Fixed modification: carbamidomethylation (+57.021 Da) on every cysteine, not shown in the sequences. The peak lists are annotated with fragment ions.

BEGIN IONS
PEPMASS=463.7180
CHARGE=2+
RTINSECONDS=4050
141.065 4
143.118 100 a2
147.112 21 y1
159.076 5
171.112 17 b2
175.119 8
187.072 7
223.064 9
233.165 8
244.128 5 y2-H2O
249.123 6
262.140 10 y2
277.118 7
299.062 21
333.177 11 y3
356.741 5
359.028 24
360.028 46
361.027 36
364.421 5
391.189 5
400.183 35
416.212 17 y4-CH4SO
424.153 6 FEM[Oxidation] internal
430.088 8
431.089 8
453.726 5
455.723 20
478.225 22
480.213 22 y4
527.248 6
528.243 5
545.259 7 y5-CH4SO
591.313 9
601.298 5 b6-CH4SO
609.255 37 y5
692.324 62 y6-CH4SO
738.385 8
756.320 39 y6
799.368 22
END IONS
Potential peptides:
* GLFEM[Oxidation]ADK [99%]
Molecular formula: C40H63N9O14S; Monoisotopic mass: 925.4215 Da; Mass error: -0.1 ppm; Intensity explained: 51%; Backbone bonds with an ion: 6 of 7; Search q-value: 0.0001; Measured neutral mass: 925.421 Da; Order taken from the database: G1-L2

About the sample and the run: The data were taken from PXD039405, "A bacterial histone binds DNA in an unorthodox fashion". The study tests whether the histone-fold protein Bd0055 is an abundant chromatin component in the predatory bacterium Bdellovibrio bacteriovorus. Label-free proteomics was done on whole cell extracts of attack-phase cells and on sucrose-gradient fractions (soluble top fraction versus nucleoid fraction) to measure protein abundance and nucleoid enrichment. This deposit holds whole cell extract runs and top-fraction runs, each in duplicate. Recorded for this sample: organism: Bdellovibrio bacteriovorus; material: cells; extract: whole cell extract; method: Q Exactive, HCD, 120 min gradient. The enzyme used for digestion was trypsin. Fragmentation = HCD.